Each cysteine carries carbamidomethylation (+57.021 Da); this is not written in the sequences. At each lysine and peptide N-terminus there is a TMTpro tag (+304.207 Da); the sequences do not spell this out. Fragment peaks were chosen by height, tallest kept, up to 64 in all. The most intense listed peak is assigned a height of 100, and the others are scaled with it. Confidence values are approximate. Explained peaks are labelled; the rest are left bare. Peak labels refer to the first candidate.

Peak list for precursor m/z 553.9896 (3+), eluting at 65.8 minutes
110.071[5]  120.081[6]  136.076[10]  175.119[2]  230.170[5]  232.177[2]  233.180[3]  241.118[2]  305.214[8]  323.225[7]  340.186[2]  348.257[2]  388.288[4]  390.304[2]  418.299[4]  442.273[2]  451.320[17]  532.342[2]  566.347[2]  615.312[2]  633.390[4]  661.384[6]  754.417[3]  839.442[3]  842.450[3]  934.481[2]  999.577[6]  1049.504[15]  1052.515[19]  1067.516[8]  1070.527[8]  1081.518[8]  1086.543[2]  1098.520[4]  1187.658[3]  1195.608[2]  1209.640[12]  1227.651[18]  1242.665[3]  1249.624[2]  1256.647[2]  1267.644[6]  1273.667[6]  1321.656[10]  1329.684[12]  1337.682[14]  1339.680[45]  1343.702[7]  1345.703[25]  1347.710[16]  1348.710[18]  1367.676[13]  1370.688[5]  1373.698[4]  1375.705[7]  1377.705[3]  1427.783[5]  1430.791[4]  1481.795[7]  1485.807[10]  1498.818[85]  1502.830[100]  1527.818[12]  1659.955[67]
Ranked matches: no peptide assigned

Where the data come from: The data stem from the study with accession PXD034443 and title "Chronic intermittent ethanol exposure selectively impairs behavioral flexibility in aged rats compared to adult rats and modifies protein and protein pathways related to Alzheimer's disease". The sample was sourced from Rattus norvegicus. Conditions of this sample: material: hippocampus; time: aged (70 weeks old at start); tmt mix: ethanol gavage and water gavage rats; fraction: 4. Enzyme: trypsin. Tandem mass spectra were obtained on Q Exactive HF.